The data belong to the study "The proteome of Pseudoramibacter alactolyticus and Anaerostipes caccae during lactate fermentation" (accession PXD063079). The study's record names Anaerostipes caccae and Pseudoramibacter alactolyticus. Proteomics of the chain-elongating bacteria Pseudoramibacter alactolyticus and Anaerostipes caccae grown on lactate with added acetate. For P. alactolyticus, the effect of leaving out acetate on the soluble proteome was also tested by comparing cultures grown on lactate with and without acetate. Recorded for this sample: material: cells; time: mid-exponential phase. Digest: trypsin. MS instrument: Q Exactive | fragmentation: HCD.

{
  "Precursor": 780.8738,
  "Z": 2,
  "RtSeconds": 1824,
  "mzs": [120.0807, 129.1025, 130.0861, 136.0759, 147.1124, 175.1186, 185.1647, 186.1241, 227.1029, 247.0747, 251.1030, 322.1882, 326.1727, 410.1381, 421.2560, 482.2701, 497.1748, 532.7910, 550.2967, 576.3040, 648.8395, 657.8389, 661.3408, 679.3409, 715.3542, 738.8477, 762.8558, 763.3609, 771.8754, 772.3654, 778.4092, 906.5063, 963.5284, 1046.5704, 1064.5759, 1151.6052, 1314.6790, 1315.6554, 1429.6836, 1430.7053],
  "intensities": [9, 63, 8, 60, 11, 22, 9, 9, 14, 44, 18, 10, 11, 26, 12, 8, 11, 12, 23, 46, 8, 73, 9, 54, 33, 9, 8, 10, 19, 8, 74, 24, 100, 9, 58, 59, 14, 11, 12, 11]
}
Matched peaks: 175.1186 = y1 +R, 322.1882 = y2 +F, 421.2560 = y3 +V, 550.2967 = y4 +E, 679.3409 = y5 +E, 778.4092 = y6 +V, 906.5063 = y7 +K, 963.5284 = y8 +G, 482.2701 = y8++, 1064.5759 = y9 +T, 532.7910 = y9++, 1151.6052 = y10 +S, 576.3040 = y10++, 1314.6790 = y11 +Y, 657.8389 = y11++, 1429.6836 = y12 +D, 715.3542 = y12++, 247.0747 = b2 +MD, 410.1381 = b3 +Y, 497.1748 = b4 +S, 1046.5704 = y9-H2O, 648.8395 = y11-H2O++, 771.8754 = parent-H2O++, 772.3654 = parent-NH3++, 186.1241 = GK internal, 251.1030 = YS internal, 120.0807 = imm. F, 136.0759 = imm. Y
First choice: MDYSTGKVEEVFR
Confidence: 0.99
Calculated monoisotopic mass: 1559.7290 Da
Backbone bonds with an ion: 12 of 12
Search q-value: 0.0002
From protein: GGGtGRT protein (ANACAC_01373, B0MCT1)
Observed mass: 1559.733 Da
Order taken from the database: none